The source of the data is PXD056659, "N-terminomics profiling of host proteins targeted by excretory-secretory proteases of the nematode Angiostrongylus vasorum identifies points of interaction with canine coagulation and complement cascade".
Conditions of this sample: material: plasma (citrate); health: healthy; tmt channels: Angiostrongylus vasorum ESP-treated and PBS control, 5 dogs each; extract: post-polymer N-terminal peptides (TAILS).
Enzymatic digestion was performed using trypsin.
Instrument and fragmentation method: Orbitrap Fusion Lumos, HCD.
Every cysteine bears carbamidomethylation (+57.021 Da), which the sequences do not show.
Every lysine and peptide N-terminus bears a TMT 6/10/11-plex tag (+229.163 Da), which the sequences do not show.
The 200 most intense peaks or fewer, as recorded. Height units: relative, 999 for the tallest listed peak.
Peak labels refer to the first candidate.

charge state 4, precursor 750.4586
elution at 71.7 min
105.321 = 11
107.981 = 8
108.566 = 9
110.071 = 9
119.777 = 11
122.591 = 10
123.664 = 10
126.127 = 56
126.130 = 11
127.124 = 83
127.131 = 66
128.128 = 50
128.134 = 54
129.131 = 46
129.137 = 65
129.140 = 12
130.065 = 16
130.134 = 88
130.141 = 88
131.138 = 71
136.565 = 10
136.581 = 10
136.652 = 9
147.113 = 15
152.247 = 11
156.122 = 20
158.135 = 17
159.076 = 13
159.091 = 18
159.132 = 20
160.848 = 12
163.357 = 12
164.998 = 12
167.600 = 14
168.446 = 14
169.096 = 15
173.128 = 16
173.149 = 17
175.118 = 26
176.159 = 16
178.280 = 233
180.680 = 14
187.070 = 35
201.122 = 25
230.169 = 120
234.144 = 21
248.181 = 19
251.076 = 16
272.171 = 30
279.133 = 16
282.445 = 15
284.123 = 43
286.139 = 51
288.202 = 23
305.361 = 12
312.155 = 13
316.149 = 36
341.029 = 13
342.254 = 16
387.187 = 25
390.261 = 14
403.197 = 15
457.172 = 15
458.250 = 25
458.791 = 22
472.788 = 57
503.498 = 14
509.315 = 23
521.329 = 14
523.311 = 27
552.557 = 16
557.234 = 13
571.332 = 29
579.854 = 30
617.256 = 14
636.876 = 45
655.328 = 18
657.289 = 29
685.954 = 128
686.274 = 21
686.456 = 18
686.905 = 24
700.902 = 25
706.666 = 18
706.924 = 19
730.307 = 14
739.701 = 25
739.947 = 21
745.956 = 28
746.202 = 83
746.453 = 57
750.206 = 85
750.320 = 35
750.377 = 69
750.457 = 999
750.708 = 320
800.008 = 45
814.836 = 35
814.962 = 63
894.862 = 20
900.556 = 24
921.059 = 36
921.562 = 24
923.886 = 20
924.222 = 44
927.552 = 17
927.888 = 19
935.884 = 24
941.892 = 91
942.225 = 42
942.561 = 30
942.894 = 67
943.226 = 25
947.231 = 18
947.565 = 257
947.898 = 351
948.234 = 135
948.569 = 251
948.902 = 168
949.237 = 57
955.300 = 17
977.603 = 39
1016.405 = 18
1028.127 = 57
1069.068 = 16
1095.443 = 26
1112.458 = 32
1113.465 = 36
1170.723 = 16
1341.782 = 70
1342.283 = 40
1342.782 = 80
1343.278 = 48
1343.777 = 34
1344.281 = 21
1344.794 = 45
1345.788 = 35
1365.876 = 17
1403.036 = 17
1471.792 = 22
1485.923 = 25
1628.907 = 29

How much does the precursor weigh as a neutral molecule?
The value is 2997.805 Da, the product of (m/z − 1.00728) and 4.

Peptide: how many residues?
Peptide length = 17 residues.

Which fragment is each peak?
175.118 (y1), 272.171 (y2), 458.250 (y3), 685.954 (y7^2+), 1485.923 (y8), 800.008 (y9^2+), 921.059 (y11^2+), 977.603 (y12^2+), 1028.127 (y13^2+), 472.788 (b4^2+), 523.311 (b5^2+), 579.854 (b6^2+), 636.876 (b7^2+), 700.902 (b8^2+), 1628.907 (b10), 814.962 (b10^2+), 814.836 (b13^3+), 927.552 (b4-NH3), 745.956 (precursor-H2O^4+), 746.202 (precursor-NH3^4+), 750.457 (precursor^4+), 110.071 (imm(H)), 159.091 (imm(W)), 230.169 (intact tag), 126.127 (reporter), 126.130 (reporter), 127.124 (reporter), 127.131 (reporter), 128.128 (reporter), 128.134 (reporter), 129.131 (reporter), 129.137 (reporter), 129.140 (reporter), 130.134 (reporter), 130.141 (reporter), 131.138 (reporter), 686.456 (y7^2+ iso1), 746.453 (precursor-NH3^4+ iso1), 750.708 (precursor^4+ iso1), 921.562 (y11^2+ iso1)

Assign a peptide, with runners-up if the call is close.
1. GYKHTLNQIDKVKVWPR [99%]

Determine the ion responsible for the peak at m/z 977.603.
Assignment for m/z 977.603: y12^2+, i.e. the last 12 residues (LNQIDKVKVWPR), charge 2+.

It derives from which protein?
Alpha-2-HS-glycoprotein (AHSG, A0A8C0P2U0, Canis lupus), residues 55 to 71.